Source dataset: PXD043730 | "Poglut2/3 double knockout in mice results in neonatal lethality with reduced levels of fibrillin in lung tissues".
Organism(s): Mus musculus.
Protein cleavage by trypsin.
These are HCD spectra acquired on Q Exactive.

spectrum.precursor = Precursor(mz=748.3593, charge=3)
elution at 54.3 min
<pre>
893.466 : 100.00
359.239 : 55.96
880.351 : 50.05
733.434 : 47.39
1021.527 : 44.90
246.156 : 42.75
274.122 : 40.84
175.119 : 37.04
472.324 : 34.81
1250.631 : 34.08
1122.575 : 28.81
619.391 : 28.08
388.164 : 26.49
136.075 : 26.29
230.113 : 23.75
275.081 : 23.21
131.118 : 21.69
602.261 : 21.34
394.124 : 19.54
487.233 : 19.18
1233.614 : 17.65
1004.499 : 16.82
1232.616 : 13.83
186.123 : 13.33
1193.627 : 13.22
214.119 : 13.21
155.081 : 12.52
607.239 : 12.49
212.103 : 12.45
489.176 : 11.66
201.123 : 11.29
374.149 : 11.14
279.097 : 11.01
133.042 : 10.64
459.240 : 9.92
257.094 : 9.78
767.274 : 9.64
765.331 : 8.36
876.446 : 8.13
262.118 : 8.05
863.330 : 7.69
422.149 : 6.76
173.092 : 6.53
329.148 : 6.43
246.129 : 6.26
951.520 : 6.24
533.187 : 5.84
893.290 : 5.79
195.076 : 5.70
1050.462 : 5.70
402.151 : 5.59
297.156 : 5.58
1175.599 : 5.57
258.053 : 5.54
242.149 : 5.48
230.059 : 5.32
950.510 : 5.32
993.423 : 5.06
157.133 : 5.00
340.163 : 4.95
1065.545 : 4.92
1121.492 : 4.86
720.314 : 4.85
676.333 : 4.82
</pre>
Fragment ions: 175.119 is y1, 246.156 is y2, 359.239 is y3, 472.324 is y4, 619.391 is y5, 733.434 is y6, 893.466 is y7, 1021.527 is y8, 1122.575 is y9, 1250.631 is y11, 274.122 is b2, 388.164 is b3, 487.233 is b4, 602.261 is b5, 880.351 is b7, 1050.462 is b9, 1121.492 is b10, 876.446 is y7-NH3, 1004.499 is y8-NH3, 1175.599 is y10-H2O, 1232.616 is y11-H2O, 1233.614 is y11-NH3, 863.330 is b7-NH3, 246.129 is a2, 459.240 is a4, 155.081 is internal-AT-H2O, 173.092 is internal-AT, 186.123 is internal-NV-CO, 212.103 is internal-TQ-H2O, 214.119 is internal-NV, 230.113 is internal-TQ, 242.149 is internal-IGA, 262.118 is internal-NF, 275.081 is internal-C[+57.0215]N, 279.097 is internal-DY, 329.148 is internal-NVD, 374.149 is internal-C[+57.0215]NV, 394.124 is internal-DYD, 422.149 is internal-C[+57.0215]NF, 489.176 is internal-C[+57.0215]NVD, 133.042 is imm C(cam), 136.075 is imm Y
Candidate sequences:
  IC[+57.0215]NVDYDIGATQC[+57.0215]NFILAR - very high, 99%
PTMs: carbamidomethylation on C2 and carbamidomethylation on C13; Formula: C96H151N27O31S2; Mass error: +2.2 ppm; Matched intensity: 85%; Measured neutral mass: 2242.056 Da; Residues whose order the peaks leave open: I1-C2, Y6-D7